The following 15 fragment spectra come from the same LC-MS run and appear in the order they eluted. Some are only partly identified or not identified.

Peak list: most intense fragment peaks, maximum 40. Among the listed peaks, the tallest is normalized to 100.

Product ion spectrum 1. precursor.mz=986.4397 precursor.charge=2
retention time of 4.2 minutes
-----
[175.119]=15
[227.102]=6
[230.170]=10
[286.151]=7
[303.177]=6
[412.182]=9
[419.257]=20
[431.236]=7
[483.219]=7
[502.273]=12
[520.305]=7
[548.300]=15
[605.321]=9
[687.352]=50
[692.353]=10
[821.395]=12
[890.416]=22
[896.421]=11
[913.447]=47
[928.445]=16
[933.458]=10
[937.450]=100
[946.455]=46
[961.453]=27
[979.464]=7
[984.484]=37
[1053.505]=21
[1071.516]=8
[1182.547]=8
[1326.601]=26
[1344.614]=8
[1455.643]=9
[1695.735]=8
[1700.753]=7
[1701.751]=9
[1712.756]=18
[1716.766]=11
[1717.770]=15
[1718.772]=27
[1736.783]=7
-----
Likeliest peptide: [TMTpro]-NEGSES[Phospho]APEGQAQQR
ID confidence: firm
Share of listed intensity explained: 71% | Order not fixed by the main ion series: P8-E9, G10-Q11
Annotated peaks: y1+ (175.12), int. PE (227.10), y2-NH3+ (286.15), y2+ (303.18), int. PEGQ (412.18), b1+ (419.26), y3+ (431.24), int. PEGQA (483.22), y4+ (502.27), a2+ (520.31), b2+ (548.30), b3+ (605.32), y6+ (687.35), b4+ (692.35), b5+ (821.40), b6-H3PO4+ (890.42), y8-NH3+ (896.42), y8+ (913.45), parent-H3PO4++ (937.45), b7-H3PO4+ (961.45), y9+ (984.48), y10-H3PO4+ (1053.51), y11-H3PO4+ (1182.55), y13-H3PO4+ (1326.60), y14-H3PO4+ (1455.64)

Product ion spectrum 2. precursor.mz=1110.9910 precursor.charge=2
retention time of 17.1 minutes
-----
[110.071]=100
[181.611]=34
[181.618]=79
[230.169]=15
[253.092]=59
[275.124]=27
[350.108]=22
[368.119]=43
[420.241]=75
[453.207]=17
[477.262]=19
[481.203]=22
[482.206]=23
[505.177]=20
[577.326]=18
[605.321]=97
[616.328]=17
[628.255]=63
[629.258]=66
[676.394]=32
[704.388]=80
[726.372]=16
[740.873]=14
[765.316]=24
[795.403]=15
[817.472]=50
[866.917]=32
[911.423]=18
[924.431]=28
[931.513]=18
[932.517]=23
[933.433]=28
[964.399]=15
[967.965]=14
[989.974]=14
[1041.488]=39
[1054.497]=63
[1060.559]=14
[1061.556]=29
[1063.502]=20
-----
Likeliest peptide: [TMTpro]-DGQVINETS[Phospho]QHHDDLE
ID confidence: tentative
Alternative assignments: [TMTpro]-DGQVINET[Phospho]SQHHDDLE [tentative]
Localization is not certain.
Annotated peaks (best match): immonium H (110.07), int. HDD (368.12), b1+ (420.24), b2+ (477.26), int. HDDL (481.20), int. HHDD (505.18), a3+ (577.33), b3+ (605.32), y5+ (628.26), a4+ (676.39), b4+ (704.39), y6+ (765.32), b5+ (817.47), b6+ (931.51), b7+ (1060.56)

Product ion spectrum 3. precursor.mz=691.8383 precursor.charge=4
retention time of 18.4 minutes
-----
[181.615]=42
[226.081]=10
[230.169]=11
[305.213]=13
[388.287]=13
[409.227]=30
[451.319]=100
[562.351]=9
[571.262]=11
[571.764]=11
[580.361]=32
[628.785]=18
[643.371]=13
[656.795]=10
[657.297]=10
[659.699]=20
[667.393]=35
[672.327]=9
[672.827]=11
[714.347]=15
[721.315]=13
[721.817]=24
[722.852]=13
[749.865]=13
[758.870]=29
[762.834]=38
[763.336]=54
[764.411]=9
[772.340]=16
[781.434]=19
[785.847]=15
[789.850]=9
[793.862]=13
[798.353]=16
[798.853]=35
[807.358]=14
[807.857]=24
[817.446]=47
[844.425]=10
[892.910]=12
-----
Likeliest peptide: [TMTpro]-TGRDT[Phospho]PENGETAIGAENSEK[TMTpro]
ID confidence: good
Alternative assignments: [TMTpro]-T[Phospho]GRDTPENGETAIGAENSEK[TMTpro] [speculative]
Localization is not certain.
Share of listed intensity explained: 62% | Order not fixed by the main ion series: T1-E7, N8-G9, T11-A12, I13-E16
Annotated peaks (best match): cleaved tag (305.21), b5-H3PO4++ (409.23), y1+ (451.32), y2-H2O+ (562.35), b7++ (571.26), b7++ isotope (571.76), y2+ (580.36), b9++ (656.80), b9++ isotope (657.30), y3+ (667.39), b10-H3PO4++ (672.33), b10-H3PO4++ isotope (672.83), b10++ (721.32), b11-H3PO4++ (722.85), b11-H2O++ (762.83), b11-H2O++ isotope (763.34), y4-NH3+ (764.41), y4+ (781.43), b12-H2O++ (798.35), b12++ (807.36), b12++ isotope (807.86), b5-H3PO4+ (817.45)

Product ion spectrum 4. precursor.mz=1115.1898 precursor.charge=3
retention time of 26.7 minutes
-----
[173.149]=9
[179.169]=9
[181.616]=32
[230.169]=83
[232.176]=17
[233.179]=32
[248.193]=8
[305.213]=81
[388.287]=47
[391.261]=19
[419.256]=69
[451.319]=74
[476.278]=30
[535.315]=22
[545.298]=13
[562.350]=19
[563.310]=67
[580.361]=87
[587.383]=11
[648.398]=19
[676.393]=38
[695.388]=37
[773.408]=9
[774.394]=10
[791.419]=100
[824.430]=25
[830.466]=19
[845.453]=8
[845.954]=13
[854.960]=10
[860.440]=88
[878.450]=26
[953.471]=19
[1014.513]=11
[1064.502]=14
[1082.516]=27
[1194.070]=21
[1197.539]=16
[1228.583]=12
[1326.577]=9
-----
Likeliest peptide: [TMTpro]-NGSLDS[Phospho]PGK[TMTpro]QDTEEDEEEDEK[TMTpro]
ID confidence: fair
Alternative assignments: [TMTpro]-NGSLDSPGK[TMTpro]QDT[Phospho]EEDEEEDEK[TMTpro] [speculative]
Localization is not certain.
Annotated peaks (best match): cleaved tag (305.21), a1+ (391.26), b1+ (419.26), y1+ (451.32), b2+ (476.28), a3+ (535.32), b3-H2O+ (545.30), y2-H2O+ (562.35), b3+ (563.31), y2+ (580.36), int. PGK[TMTpro] (587.38), a4+ (648.40), b4+ (676.39), y3+ (695.39), b5-H2O+ (773.41), b5-NH3+ (774.39), b5+ (791.42), y4+ (824.43), int. PGK[TMTpro]QD (830.47), b11-H3PO4++ (845.45), b11-H3PO4++ isotope (845.95), b6-H3PO4+ (860.44), y5+ (953.47), b8-H3PO4+ (1014.51), y6-H2O+ (1064.50), y6+ (1082.52), y7+ (1197.54), y8+ (1326.58)

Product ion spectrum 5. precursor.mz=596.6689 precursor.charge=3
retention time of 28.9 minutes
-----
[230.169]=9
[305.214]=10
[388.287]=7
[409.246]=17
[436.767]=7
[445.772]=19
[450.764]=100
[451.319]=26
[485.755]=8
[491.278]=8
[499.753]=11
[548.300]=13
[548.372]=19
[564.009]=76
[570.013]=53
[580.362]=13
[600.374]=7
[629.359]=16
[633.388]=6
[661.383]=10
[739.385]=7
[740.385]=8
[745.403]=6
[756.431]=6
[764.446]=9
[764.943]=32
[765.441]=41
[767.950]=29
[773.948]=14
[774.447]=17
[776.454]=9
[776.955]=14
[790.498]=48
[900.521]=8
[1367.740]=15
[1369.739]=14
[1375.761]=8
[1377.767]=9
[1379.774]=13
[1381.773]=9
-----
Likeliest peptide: [TMTpro]-GEGIRT[Phospho]PLEK[TMTpro]
ID confidence: firm
Share of listed intensity explained: 47% | Order not fixed by the main ion series: G1-E2, P7-L8
Annotated peaks: cleaved tag (305.21), b5++ (409.25), b6-H3PO4++ (450.76), y1+ (451.32), b2+ (491.28), b6++ (499.75), b3+ (548.30), parent-H3PO4+++ (564.01), y2+ (580.36), y8-H3PO4++ (600.37), a4+ (633.39), b4+ (661.38), y4+ (790.50), b6-H3PO4+ (900.52)

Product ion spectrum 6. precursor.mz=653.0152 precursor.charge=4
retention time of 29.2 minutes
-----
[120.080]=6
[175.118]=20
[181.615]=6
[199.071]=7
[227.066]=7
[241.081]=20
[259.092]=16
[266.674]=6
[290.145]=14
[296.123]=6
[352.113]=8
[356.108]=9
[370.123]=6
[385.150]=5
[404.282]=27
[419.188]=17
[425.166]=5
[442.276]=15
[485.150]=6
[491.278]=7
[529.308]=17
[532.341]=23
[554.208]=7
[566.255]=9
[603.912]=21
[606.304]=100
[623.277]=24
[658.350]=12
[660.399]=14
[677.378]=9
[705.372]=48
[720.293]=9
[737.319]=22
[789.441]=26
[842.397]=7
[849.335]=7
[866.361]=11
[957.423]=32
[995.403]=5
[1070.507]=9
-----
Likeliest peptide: [TMTpro]-GEDVPS[Phospho]EEEEEEENGFEDR
ID confidence: firm
Share of listed intensity explained: 56% | Order not fixed by the main ion series: G1-E2, P5-E11
Annotated peaks: immonium F (120.08), y1+ (175.12), int. EE-H2O (241.08), int. EE (259.09), y2+ (290.15), y3+ (419.19), b2+ (491.28), y9-NH3++ (554.21), y4+ (566.26), b3+ (606.30), y5+ (623.28), a4+ (677.38), b4+ (705.37), y6-NH3+ (720.29), y6+ (737.32), y7-NH3+ (849.34), y7+ (866.36), y8+ (995.40)

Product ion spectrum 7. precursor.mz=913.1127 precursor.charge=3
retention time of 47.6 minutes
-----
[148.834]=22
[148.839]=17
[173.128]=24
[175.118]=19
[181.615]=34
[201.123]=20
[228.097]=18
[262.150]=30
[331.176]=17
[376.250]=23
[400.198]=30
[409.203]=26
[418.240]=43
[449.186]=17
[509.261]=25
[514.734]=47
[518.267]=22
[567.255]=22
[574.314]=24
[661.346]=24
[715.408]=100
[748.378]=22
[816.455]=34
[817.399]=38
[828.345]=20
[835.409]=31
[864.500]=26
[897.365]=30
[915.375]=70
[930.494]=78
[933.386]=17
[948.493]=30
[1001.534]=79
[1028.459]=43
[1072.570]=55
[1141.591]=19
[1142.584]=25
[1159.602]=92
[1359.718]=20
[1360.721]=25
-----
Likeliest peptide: [TMTpro]-AES[Phospho]SSSISSSASLSAANTPTVGVSR
ID confidence: good
Alternative assignments: [TMTpro]-AESS[Phospho]SSISSSASLSAANTPTVGVSR [speculative]
Localization is not certain.
Share of listed intensity explained: 71% | Order not fixed by the main ion series: E2-S6, I7-A11, S12-L13, P19-V21, G22-V23
Annotated peaks (best match): int. SI-CO (173.13), y1+ (175.12), int. SI (201.12), y2+ (262.15), b1+ (376.25), y4+ (418.24), b3-H3PO4+ (574.31), b4-H3PO4+ (661.35), y7+ (715.41), b5-H3PO4+ (748.38), y8+ (816.46), b5-H2O+ (828.35), b6-H3PO4+ (835.41), b6-H2O+ (915.38), y9+ (930.49), b6+ (933.39), b7-H3PO4+ (948.49), y10+ (1001.53), b7-H2O+ (1028.46), y11+ (1072.57), y12-H2O+ (1141.59), y12-NH3+ (1142.58), y12+ (1159.60), y14+ (1359.72), y14+ isotope (1360.72)

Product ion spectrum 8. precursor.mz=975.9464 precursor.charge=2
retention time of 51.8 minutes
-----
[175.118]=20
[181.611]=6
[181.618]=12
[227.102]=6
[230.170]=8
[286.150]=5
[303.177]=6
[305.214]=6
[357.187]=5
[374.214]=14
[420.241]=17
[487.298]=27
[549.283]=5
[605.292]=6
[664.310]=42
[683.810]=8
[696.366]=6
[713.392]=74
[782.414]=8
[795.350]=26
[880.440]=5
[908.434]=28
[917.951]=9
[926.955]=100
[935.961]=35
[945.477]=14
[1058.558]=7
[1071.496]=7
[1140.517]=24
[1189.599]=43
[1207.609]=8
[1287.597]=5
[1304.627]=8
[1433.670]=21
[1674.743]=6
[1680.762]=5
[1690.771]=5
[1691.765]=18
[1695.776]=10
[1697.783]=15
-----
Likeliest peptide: [TMTpro]-DEDMLYS[Phospho]PELAQR
ID confidence: firm
Share of listed intensity explained: 77% | Order not fixed by the main ion series: P8-E9
Annotated peaks: y1+ (175.12), int. PE (227.10), y2-NH3+ (286.15), y2+ (303.18), cleaved tag (305.21), y3-NH3+ (357.19), y3+ (374.21), b1+ (420.24), y4+ (487.30), b2+ (549.28), b3+ (664.31), y6-NH3+ (696.37), y6+ (713.39), y7-H3PO4+ (782.41), b4+ (795.35), a5+ (880.44), b5+ (908.43), parent-H3PO4++ (926.96), y8-H3PO4+ (945.48), y9-H3PO4+ (1058.56), b6+ (1071.50), b7-H3PO4+ (1140.52), y10-H3PO4+ (1189.60), y11-H3PO4+ (1304.63), y12-H3PO4+ (1433.67)

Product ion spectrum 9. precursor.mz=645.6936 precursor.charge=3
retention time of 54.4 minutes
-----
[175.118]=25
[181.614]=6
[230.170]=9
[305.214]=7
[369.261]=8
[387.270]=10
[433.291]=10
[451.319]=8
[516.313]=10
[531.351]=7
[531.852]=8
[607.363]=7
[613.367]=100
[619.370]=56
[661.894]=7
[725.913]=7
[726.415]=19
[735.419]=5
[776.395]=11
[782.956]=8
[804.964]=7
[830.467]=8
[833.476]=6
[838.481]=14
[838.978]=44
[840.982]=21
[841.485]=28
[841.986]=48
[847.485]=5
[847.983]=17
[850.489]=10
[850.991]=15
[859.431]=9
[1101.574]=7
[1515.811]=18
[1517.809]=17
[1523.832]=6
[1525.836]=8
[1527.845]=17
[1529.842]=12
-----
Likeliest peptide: [TMTpro]-K[TMTpro]QIT[Phospho]MEELVR
ID confidence: firm
Share of listed intensity explained: 18% | Order not fixed by the main ion series: I3-T4, M5-E6, L8-V9
Annotated peaks: y1+ (175.12), cleaved tag (305.21), b1++ (369.26), y3+ (387.27), b2++ (433.29), y4+ (516.31), b4-H3PO4++ (531.35), b4-H3PO4++ isotope (531.85), b7-H3PO4++ (725.91), y6+ (776.40), y7-H3PO4+ (859.43)

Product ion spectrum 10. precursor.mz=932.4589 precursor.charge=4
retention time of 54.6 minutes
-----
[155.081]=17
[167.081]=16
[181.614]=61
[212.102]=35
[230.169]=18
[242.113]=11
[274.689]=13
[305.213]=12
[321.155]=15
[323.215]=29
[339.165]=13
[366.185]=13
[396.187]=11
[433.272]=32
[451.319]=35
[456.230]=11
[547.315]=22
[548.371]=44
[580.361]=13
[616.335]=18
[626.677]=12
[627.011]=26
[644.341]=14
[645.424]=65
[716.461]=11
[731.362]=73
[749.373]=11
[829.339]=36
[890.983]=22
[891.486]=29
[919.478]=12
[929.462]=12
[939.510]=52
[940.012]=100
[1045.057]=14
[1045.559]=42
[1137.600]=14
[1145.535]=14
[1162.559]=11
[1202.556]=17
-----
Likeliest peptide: [TMTpro]-QNS[Phospho]DPTSEGPGPSPNPPAWVRPDNEAPPK[TMTpro]
ID confidence: good
Share of listed intensity explained: 76% | Order not fixed by the main ion series: S3-D4, P5-S13, P14-N15, P17-E25
Annotated peaks: int. GP (155.08), int. PN (212.10), int. GPS (242.11), y2++ (274.69), cleaved tag (305.21), y3++ (323.22), int. PGPS (339.17), int. PSPN (396.19), b1+ (433.27), y1+ (451.32), b2+ (547.32), y2+ (548.37), b3-H3PO4+ (616.34), y14+++ (626.68), y14+++ isotope (627.01), y3+ (645.42), y4+ (716.46), b4-H3PO4+ (731.36), b4+ (829.34), y13++ (890.98), y13++ isotope (891.49), b6-H3PO4+ (929.46), y14++ (939.51), y14++ isotope (940.01), y16++ (1045.06), b8-H3PO4+ (1145.54), b9-H3PO4+ (1202.56)

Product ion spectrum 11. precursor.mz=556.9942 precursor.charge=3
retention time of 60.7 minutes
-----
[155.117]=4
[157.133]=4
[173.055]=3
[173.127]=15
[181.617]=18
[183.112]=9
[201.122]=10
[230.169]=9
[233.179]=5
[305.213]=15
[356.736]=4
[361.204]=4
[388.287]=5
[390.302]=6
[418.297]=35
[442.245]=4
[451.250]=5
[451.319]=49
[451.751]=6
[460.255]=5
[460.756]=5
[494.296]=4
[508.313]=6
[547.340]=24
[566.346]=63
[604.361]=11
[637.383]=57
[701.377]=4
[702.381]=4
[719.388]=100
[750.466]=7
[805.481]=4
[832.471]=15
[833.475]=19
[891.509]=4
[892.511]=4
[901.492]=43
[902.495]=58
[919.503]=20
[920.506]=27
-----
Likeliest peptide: [TMTpro]-LEGDLSLADK[TMTpro]
ID confidence: firm
Share of listed intensity explained: 71% | Order not fixed by the main ion series: none
Annotated peaks: int. GD (173.06), int. LS-CO (173.13), int. LS-H2O (183.11), int. LS (201.12), cleaved tag (305.21), a1+ (390.30), b1+ (418.30), y1+ (451.32), b2+ (547.34), y2+ (566.35), b3+ (604.36), y3+ (637.38), b4-H2O+ (701.38), b4+ (719.39), y4+ (750.47), b5+ (832.47), a6+ (891.51), a6+ isotope (892.51), b6-H2O+ (901.49), b6+ (919.50)

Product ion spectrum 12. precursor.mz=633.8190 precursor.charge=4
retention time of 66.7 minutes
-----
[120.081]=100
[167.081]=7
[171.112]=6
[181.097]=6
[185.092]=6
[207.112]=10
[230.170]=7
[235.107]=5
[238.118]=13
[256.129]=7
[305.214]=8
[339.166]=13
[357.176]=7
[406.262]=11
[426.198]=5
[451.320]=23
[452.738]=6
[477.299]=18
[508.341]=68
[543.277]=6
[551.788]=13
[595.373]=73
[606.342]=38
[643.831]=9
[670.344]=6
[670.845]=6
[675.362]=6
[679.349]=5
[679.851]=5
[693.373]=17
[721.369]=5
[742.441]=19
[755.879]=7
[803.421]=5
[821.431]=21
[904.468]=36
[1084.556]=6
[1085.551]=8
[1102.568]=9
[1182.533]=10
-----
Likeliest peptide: [TMTpro]-TAESQT[Phospho]PTPSATSFFSGK[TMTpro]
ID confidence: firm
Share of listed intensity explained: 81% | Order not fixed by the main ion series: T6-F14
Annotated peaks: immonium F (120.08), int. PS-H2O (167.08), int. PS (185.09), int. SF-CO (207.11), int. SF (235.11), int. PSA-H2O (238.12), int. PSA (256.13), cleaved tag (305.21), int. TPSA (357.18), b1+ (406.26), y1+ (451.32), b2+ (477.30), y2+ (508.34), y3+ (595.37), b3+ (606.34), b4-H2O+ (675.36), b4+ (693.37), y4+ (742.44), b5-H2O+ (803.42), b5+ (821.43), b6-H3PO4+ (904.47), b8-H3PO4+ (1102.57), b8-H2O+ (1182.53)

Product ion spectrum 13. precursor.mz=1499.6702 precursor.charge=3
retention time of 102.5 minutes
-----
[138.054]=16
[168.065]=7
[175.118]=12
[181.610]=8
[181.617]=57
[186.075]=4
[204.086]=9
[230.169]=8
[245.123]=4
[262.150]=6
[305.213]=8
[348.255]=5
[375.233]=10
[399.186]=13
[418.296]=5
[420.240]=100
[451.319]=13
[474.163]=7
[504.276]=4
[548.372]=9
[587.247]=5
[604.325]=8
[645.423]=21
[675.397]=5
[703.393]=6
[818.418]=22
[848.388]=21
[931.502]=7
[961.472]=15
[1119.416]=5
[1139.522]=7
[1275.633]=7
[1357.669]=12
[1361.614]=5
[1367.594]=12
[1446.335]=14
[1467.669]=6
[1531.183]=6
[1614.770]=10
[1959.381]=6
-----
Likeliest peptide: [TMTpro]-DPSVDITQDLVDESEEERFDDM[Oxidation]SS[Phospho]PGLELPSC[Carbamidomethyl]ELSR
ID confidence: tentative
Alternative assignments: [TMTpro]-DPSVDITQDLVDESEEERFDDM[Oxidation]S[Phospho]SPGLELPSC[Carbamidomethyl]ELSR [speculative]; [TMTpro]-DPSVDITQDLVDES[Phospho]EEERFDDM[Oxidation]SSPGLELPSC[Carbamidomethyl]ELSR [speculative]
Localization is not certain.
Annotated peaks (best match): y1+ (175.12), y2-NH3+ (245.12), y2+ (262.15), cleaved tag (305.21), y3+ (375.23), int. PSVD (399.19), b1+ (420.24), int. PSC[Carbamidomethyl]E (474.16), y4+ (504.28), int. PSC[Carbamidomethyl]EL (587.25), b3+ (604.33), a4+ (675.40), b4+ (703.39), b5+ (818.42), y7+ (848.39), b6+ (931.50), y8+ (961.47), b9+ (1275.63), y12+ (1357.67), b21-NH3++ (1361.61)

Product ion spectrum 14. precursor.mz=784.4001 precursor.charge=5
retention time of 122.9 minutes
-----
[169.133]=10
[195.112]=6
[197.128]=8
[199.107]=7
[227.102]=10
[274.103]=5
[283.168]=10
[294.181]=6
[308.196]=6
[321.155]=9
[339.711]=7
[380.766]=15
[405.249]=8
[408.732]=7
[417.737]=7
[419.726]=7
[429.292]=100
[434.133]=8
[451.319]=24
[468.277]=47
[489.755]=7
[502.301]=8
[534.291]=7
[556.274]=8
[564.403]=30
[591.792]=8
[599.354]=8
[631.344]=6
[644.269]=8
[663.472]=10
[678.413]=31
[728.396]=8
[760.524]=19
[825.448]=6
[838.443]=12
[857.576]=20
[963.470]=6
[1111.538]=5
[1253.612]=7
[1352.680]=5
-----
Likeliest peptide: [TMTpro]-YPLC[Carbamidomethyl]SADAAVSTT[Phospho]PPGS[Phospho]PPPPPPLPEPPVLK[TMTpro]
ID confidence: tentative
Alternative assignments: [TMTpro]-YPLC[Carbamidomethyl]SADAAVS[Phospho]TTPPGS[Phospho]PPPPPPLPEPPVLK[TMTpro] [speculative]; [TMTpro]-YPLC[Carbamidomethyl]SADAAVS[Phospho]TT[Phospho]PPGSPPPPPPLPEPPVLK[TMTpro] [speculative]; [TMTpro]-YPLC[Carbamidomethyl]SADAAVST[Phospho]TPPGS[Phospho]PPPPPPLPEPPVLK[TMTpro] [speculative]
Localization is not certain.
Annotated peaks (best match): int. PV-CO (169.13), int. PP (195.11), int. PV (197.13), int. PE-CO (199.11), int. PE (227.10), int. SAD (274.10), int. PPV (294.18), int. PPL (308.20), y4++ (380.77), int. PPPL (405.25), y5++ (429.29), int. C[Carbamidomethyl]SAD (434.13), y1+ (451.32), b1+ (468.28), int. PPPPL (502.30), int. PPLPE (534.29), y2+ (564.40), int. PPPPPL (599.35), int. PPPLPE (631.34), int. PLC[Carbamidomethyl]SAD (644.27), y3+ (663.47), b3+ (678.41), y4+ (760.52), b4+ (838.44), y5+ (857.58), b7+ (1111.54), b9+ (1253.61), b10+ (1352.68)

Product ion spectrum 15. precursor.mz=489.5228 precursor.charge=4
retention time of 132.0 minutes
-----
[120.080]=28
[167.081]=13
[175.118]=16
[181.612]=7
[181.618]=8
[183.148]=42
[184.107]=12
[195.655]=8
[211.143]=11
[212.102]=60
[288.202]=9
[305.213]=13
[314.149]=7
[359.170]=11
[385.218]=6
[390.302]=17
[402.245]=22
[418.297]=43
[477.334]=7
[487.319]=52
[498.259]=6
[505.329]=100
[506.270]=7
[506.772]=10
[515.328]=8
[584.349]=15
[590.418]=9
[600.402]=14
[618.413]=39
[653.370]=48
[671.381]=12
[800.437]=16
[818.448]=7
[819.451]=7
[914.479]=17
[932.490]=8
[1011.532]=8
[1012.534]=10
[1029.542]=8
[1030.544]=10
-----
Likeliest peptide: [TMTpro]-ISLPLPNFSS[Phospho]LNLR
ID confidence: good
Alternative assignments: [TMTpro]-ISLPLPNFS[Phospho]SLNLR [speculative]
Localization is not certain.
Share of listed intensity explained: 78% | Order not fixed by the main ion series: P4-S10
Annotated peaks (best match): immonium F (120.08), y1+ (175.12), int. LP-CO (183.15), int. PN-CO (184.11), int. LP (211.14), int. PN (212.10), y2+ (288.20), cleaved tag (305.21), int. PNF (359.17), y3-NH3+ (385.22), a1+ (390.30), y3+ (402.25), b1+ (418.30), a2+ (477.33), b2-H2O+ (487.32), b2+ (505.33), y4+ (515.33), y5-H3PO4+ (584.35), a3+ (590.42), b3-H2O+ (600.40), b3+ (618.41), y6-H3PO4+ (671.38), y7-H3PO4+ (818.45), y7-H3PO4+ isotope (819.45), y8-H3PO4+ (932.49), y9-H3PO4+ (1029.54), y9-H3PO4+ isotope (1030.54)

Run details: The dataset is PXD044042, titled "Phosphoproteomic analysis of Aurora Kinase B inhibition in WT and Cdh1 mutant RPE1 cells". The sample material stems from Homo sapiens. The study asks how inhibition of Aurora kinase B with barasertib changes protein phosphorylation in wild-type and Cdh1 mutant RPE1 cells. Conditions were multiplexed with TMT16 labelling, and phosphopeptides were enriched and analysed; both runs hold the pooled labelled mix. The sample: strain: RPE1; material: cells; tmt mix: wild type and Cdh1 mutant, barasertib and untreated. The proteins were cleaved with trypsin. Instrument: Orbitrap Eclipse; fragmentation: HCD.